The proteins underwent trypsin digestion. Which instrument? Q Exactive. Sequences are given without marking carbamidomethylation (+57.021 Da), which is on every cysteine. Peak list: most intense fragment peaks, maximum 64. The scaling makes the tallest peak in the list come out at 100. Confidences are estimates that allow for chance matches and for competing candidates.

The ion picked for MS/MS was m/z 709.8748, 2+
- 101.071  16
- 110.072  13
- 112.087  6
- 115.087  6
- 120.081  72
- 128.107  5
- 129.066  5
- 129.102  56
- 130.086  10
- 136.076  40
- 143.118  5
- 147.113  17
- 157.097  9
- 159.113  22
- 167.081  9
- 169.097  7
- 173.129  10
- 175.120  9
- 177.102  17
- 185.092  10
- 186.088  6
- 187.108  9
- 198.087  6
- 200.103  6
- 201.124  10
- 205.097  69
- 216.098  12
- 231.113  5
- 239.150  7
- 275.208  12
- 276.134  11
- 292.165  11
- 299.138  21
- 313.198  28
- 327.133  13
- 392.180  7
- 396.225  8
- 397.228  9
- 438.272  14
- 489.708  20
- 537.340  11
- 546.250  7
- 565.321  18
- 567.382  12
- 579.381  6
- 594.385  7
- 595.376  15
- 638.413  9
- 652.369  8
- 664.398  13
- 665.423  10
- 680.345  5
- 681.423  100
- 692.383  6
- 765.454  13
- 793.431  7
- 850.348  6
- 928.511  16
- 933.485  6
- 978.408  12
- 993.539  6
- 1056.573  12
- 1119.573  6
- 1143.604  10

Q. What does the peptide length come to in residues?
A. 13 residues long.

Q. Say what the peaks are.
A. F immonium 120.081, b2 205.097, y1-H2O 129.102, Y immonium 136.076, a2 177.102, y1 147.113, y7 928.511, y3 438.272, y6 765.454, internal GAS 216.098, y9 1056.573, y2 275.208, b3 276.134, y4 537.340, y10 1143.604, y1-NH3 130.086, y5 652.369, internal YLD 392.180, internal GAS-H2O 198.087

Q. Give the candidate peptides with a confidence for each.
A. FGASGAYLDVYKK
Posterior probability: 0.90
Alternatives: none close

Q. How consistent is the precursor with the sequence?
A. theoretical_mz=709.8694; error=+7.7 ppm.

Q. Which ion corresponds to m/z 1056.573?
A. The signal at m/z 1056.573 is annotated y9: the last 9 residues (GAYLDVYKK), charge 1+.

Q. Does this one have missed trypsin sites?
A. 1 (after K12).

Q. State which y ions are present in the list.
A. y1, y2, y3, y4, y5, y6, y7, y9 and y10.